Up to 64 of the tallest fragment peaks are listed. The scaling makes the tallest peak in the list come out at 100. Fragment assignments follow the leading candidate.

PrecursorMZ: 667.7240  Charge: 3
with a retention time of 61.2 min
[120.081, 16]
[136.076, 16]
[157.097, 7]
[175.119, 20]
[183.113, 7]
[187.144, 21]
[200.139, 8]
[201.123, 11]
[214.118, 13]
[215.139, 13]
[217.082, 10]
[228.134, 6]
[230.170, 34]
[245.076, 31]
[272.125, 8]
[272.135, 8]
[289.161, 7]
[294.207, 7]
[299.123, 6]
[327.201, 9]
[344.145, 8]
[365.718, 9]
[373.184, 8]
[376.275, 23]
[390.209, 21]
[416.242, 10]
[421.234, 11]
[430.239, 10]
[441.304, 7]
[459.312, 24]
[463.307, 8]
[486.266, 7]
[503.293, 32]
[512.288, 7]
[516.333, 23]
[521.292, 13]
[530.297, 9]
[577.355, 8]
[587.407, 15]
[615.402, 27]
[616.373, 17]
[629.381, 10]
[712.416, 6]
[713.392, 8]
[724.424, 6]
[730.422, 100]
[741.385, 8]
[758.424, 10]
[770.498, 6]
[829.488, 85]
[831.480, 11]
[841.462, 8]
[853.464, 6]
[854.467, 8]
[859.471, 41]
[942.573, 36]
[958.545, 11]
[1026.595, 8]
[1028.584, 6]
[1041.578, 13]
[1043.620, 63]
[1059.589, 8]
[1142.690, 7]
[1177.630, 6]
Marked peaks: 175.119 is y1 | 289.161 is y2 | 390.209 is y3 | 503.293 is y4 | 616.373 is y5 | 829.488 is y7 | 942.573 is y8 | 1043.620 is y9 | 1142.690 is y10 | 459.312 is b2 | 516.333 is b3 | 615.402 is b4 | 730.422 is b5 | 365.718 is b5^2+ | 859.471 is b6 | 430.239 is b6^2+ | 958.545 is b7 | 1059.589 is b8 | 530.297 is b8^2+ | 272.135 is y2-NH3 | 373.184 is y3-NH3 | 486.266 is y4-NH3 | 1026.595 is y9-NH3 | 441.304 is b2-H2O | 712.416 is b5-H2O | 841.462 is b6-H2O | 421.234 is b6-H2O^2+ | 1041.578 is b8-H2O | 521.292 is b8-H2O^2+ | 587.407 is a4 | 831.480 is a6 | 157.097 is int GV | 183.113 is int VT-H2O | 187.144 is int TI-CO | 200.139 is int NI-CO | 201.123 is int VT | 214.118 is int VN | 215.139 is int TI | 217.082 is int DE-CO | 228.134 is int NI | 245.076 is int DE | 272.125 is int GVD | 327.201 is int IVN | 344.145 is int VDE | 629.381 is int K(+229.16)GVD | 230.170 is intact tag
Peptide call: TK(+229.16)GVDEVTIVNILTNR
Confidence: near certain, 99%
Calculated monoisotopic mass: 2000.1469 Da
Bonds covered: 13 of 15
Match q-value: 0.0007
Protein: Annexin A2 (Anxa2, P07356)
Position in protein: 48-63
Taxon: Mus musculus
Measured neutral mass: 2000.150 Da
Order not shown by the fragments: T1-K2, V10-N11

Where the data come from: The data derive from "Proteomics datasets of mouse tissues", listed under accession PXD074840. Organism of origin: Mus musculus. Recorded for this sample: strain: C57BL/6N; sex: male and female mixed in TMT set. Protease: trypsin. The measurements used Orbitrap Exploris 240 as the mass spectrometer and HCD for fragmentation.